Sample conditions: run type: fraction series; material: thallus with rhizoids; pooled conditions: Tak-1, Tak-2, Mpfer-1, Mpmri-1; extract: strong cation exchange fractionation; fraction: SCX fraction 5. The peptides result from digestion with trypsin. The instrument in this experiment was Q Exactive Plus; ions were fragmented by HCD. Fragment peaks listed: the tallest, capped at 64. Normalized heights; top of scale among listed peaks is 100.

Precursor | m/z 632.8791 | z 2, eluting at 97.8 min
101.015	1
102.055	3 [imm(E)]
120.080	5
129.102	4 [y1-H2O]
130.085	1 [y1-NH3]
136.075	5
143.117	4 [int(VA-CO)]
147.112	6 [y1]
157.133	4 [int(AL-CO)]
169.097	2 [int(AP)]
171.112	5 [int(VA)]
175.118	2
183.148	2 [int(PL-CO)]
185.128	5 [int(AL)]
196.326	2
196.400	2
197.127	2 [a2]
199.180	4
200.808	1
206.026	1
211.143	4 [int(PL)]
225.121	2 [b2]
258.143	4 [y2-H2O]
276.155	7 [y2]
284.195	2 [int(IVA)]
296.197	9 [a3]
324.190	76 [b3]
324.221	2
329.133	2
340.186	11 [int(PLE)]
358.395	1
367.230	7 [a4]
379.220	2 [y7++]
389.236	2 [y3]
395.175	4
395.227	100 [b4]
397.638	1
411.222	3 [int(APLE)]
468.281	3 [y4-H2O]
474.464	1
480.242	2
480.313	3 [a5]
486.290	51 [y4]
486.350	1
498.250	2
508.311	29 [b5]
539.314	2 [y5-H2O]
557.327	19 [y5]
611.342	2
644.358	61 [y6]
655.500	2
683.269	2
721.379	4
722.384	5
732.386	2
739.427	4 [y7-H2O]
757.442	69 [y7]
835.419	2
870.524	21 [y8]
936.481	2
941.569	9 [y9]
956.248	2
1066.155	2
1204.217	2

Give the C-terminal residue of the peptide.
Lysine, written K.

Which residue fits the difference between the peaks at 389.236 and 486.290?
Measured gap 97.054 versus residue mass 97.053: a match to proline (P).

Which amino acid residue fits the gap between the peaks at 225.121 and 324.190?
The interval measures 99.069 and matches valine (V), residue mass 99.068.

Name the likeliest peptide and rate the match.
(pyro)-QIVALLSAPLEK
Probability: 99%

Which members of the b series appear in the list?
b2, b3, b4 and b5.

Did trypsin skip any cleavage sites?
The peptide contains none.

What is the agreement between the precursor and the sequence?
Since the calculated m/z is 632.8792, the error works out to -0.2 ppm.